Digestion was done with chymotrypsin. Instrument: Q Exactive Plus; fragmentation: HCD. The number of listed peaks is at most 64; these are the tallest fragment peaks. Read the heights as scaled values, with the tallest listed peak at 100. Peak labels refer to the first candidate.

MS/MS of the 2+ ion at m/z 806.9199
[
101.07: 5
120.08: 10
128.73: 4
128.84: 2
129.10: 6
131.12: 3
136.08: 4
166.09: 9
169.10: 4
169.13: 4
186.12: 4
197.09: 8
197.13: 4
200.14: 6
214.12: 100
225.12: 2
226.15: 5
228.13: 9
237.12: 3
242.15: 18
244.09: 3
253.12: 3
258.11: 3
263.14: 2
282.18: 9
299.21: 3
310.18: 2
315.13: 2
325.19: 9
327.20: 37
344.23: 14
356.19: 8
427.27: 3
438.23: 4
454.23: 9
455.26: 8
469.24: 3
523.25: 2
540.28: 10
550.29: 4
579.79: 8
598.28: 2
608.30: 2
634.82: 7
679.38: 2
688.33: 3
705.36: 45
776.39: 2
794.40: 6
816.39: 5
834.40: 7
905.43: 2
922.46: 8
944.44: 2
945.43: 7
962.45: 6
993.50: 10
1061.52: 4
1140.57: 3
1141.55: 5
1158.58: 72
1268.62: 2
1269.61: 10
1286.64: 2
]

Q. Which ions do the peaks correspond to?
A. {"166.09": "y1+", "237.12": "y2+", "608.30": "y5+", "705.36": "y6+", "834.40": "y7+", "962.45": "y8+", "1061.52": "y9+", "1158.58": "y10+", "579.79": "y10++", "1286.64": "y11+", "214.12": "b2+", "327.20": "b3+", "455.26": "b4+", "688.33": "y6-NH3+", "816.39": "y7-H2O+", "944.44": "y8-H2O+", "945.43": "y8-NH3+", "1140.57": "y10-H2O+", "1141.55": "y10-NH3+", "1268.62": "y11-H2O+", "1269.61": "y11-NH3+", "634.82": "y11-H2O++", "197.09": "b2-NH3+", "310.18": "b3-NH3+", "438.23": "b4-NH3+", "186.12": "a2+", "299.21": "a3+", "427.27": "a4+", "169.13": "internal-PV-CO", "197.13": "internal-PV", "200.14": "internal-NI-CO", "226.15": "internal-PK", "228.13": "internal-NI", "242.15": "internal-IQ", "244.09": "internal-DQ", "258.11": "internal-QE", "315.13": "internal-DQA", "325.19": "internal-QPV", "356.19": "internal-NIQ", "454.23": "internal-PVQE", "469.24": "internal-PKDQ", "540.28": "internal-PKDQA", "101.07": "imm Q", "120.08": "imm F"}

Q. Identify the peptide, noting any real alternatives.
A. VNIQPVQEPKDQAF - 0.99

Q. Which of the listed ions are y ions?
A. y1, y2, y5, y6, y7, y8, y9, y10 and y11.

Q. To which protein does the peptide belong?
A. RNA 3'-terminal phosphate cyclase (RTCA, O00442), residues 227 to 240.

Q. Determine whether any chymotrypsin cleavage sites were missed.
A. Zero.

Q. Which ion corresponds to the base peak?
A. m/z: 214.12 | Ion: b2+ | Description: the first 2 residues (VN), charge 1+